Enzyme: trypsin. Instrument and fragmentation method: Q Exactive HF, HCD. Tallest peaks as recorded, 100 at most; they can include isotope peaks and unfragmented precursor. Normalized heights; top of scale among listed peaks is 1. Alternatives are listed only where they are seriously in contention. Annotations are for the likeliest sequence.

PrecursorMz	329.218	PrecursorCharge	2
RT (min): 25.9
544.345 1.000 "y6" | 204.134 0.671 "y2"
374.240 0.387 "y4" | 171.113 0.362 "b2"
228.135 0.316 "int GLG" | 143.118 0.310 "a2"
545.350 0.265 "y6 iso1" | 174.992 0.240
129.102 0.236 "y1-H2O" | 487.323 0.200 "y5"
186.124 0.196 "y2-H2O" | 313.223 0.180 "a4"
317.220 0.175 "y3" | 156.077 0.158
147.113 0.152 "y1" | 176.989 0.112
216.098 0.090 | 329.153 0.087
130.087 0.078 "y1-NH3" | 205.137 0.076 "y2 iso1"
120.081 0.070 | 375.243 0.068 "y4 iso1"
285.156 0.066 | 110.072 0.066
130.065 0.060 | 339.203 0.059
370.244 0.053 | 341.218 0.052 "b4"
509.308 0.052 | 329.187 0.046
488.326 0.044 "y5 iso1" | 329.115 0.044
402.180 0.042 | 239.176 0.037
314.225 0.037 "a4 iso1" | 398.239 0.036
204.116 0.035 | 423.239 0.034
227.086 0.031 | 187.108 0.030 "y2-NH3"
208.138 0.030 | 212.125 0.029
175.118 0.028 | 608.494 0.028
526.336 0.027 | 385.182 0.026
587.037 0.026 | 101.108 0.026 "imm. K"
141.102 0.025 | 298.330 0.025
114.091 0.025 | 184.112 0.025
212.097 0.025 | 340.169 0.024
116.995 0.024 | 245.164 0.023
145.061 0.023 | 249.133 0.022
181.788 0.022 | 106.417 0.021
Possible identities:
- IGLGLGK: confident
Calculated mass: 656.4221 Da | Intensity explained: 72% | Backbone bonds with an ion: 6 of 6 | Order taken from the database: none